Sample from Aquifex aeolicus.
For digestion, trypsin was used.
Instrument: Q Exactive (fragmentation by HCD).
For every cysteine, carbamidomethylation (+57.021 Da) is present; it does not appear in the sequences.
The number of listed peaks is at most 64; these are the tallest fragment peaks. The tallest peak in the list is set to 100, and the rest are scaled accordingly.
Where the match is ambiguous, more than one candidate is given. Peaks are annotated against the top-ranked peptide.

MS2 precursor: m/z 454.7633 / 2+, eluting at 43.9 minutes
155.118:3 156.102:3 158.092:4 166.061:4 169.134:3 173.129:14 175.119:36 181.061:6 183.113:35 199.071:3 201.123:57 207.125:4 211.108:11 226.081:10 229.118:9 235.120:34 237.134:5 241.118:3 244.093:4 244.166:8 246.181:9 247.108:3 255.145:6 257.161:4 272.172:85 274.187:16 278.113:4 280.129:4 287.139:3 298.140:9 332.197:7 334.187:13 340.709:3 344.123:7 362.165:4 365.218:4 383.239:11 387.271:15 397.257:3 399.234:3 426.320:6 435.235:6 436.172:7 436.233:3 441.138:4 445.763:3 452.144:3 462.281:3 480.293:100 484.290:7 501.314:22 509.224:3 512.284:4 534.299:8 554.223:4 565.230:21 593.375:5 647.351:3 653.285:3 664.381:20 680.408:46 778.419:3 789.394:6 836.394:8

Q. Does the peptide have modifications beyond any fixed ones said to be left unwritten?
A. Modifications to report: none.

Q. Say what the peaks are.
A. y_4 at 480.293; a_2 at 201.123; y_6 at 680.408; PHV internal at 334.187; y_3 at 383.239; b_2-H2O at 211.108; y_2 at 246.181; b_2 at 229.118; b_3-H2O at 298.140; y_6-NH3^2 at 332.197; SLPH internal at 435.235; y_5 at 593.375; y_4-H2O at 462.281; y_6^2 at 340.709

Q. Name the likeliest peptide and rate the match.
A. EVSLPHVK (0.99)
Further peaks fit a co-eluting peptide: ENYNLVR/2 at m/z 454.23, with y_1 at 175.119; b_2 at 244.093; y_2 at 274.187; y_3 at 387.271; y_4 at 501.314; y_5 at 664.381; y_6 at 778.419